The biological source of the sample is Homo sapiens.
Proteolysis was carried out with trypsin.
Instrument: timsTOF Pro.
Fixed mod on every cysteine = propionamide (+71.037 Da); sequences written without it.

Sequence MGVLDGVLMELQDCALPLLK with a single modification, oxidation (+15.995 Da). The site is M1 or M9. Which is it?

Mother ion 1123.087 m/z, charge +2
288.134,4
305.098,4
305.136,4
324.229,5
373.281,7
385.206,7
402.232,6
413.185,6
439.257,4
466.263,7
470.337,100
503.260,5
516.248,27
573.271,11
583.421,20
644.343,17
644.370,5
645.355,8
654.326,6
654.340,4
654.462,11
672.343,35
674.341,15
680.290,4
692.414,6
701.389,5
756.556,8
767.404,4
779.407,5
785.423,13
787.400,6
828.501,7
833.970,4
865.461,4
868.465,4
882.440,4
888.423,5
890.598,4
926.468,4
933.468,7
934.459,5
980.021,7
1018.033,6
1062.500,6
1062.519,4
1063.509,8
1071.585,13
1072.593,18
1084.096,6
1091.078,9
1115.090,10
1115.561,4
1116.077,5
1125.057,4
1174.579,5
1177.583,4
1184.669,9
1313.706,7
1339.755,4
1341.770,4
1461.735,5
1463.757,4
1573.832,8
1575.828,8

The evidence from b5 at 516.248, b7 at 672.343 and b8 at 785.423 fits M9 and not M1. M9 is the modified position, so the peptide reads MGVLDGVLM[Oxidation]ELQDCALPLLK.

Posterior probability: 99%
Peak annotations: 373.281 y3 | 470.337 y4 | 583.421 y5 | 654.462 y6 | 828.501 y7 | 1071.585 y9 | 1184.669 y10 | 1313.706 y11 | 1573.832 y13 | 865.461 y15 2+ | 288.134 b3 | 516.248 b5 | 573.271 b6 | 672.343 b7 | 785.423 b8 | 1174.579 b11 | 654.326 b7-H2O | 767.404 b8-H2O | 868.465 b9-CH4SO | 644.343 a7 | 1091.078 precursor-CH4SO 2+ | 324.229 internal LPL | 385.206 internal GVLD